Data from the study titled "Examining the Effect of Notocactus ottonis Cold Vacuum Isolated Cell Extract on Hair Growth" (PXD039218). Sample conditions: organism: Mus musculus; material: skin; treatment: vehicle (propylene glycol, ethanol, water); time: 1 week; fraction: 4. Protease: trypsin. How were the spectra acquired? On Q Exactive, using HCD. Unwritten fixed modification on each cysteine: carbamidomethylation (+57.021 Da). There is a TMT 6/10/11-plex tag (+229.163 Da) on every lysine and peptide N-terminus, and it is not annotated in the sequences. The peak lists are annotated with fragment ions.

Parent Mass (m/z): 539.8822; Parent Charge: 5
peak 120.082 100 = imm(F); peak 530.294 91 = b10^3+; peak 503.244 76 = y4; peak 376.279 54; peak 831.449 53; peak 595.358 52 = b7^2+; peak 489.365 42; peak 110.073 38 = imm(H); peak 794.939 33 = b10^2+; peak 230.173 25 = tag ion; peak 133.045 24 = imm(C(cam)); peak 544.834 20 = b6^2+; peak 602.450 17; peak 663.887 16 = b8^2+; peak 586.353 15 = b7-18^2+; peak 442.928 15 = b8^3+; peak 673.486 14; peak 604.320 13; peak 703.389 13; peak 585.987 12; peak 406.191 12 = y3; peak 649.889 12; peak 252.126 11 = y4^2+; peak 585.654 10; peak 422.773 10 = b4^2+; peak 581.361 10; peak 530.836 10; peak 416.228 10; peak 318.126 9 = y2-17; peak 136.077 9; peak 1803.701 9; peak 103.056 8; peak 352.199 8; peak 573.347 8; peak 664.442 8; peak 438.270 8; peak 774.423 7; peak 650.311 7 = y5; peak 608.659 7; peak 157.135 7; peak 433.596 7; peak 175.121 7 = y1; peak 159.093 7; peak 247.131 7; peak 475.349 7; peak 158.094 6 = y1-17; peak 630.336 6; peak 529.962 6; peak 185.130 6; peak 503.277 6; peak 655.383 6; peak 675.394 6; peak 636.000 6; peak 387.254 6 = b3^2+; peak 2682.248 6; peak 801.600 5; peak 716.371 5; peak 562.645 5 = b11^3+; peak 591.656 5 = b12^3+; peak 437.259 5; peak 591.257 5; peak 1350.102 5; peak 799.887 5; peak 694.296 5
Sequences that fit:
#1 GKEAPFTHFDPSCLFPACR [99%]
Chemical formula: C116[13C]8H185N29[15N]2O32S2
Calculated mass: 2694.3452 Da
Precursor error: +10.9 ppm
Intensity explained: 56%
Cleavages seen: 12 of 18
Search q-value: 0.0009
Source protein: Carbonic anhydrase 3 (Ca3, P16015)
Location: 170-188
Order not fixed by the main ion series: G1-E3, P5-F6, F9-D10, C13-L14, A17-C18